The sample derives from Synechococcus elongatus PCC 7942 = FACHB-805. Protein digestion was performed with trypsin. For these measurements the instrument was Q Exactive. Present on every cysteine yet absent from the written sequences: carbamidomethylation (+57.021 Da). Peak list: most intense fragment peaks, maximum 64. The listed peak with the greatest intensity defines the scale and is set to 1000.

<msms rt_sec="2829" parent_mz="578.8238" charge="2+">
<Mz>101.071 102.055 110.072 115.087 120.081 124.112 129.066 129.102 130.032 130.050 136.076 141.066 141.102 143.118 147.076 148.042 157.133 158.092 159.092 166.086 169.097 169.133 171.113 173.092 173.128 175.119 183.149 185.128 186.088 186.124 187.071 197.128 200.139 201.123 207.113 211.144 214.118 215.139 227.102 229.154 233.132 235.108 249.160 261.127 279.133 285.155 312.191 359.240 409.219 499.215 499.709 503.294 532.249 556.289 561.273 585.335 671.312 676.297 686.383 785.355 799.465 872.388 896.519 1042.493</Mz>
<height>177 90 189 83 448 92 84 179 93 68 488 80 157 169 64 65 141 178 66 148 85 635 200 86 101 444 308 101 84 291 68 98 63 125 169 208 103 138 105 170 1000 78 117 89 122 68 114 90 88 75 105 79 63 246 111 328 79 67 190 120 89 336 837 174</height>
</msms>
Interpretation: M[Oxidation]LPLTPEIAR
Conf.: near certain
Mods: oxidation on M1
Formula: C51H89N13O15S
Monoisotopic mass: 1155.6322 Da
Error: +0.7 ppm
Source protein: PDZ/DHR/GLGF (Synpcc7942_1101, Q31P88)
Location: 284-293
Species: Synechococcus elongatus
Observed mass: 1155.633 Da
Termini: one end was not made by the enzyme
Peak identities: 175.119 (y1 +R), 359.240 (y3 +IA), 585.335 (y5 +PE), 686.383 (y6 +T), 799.465 (y7 +L), 896.519 (y8 +P), 261.127 (b2 +M[Oxidation]L), 158.092 (y1-NH3), 197.128 (b2-CH4SO), 233.132 (a2), 312.191 (int. PLT), 102.055 (imm(E))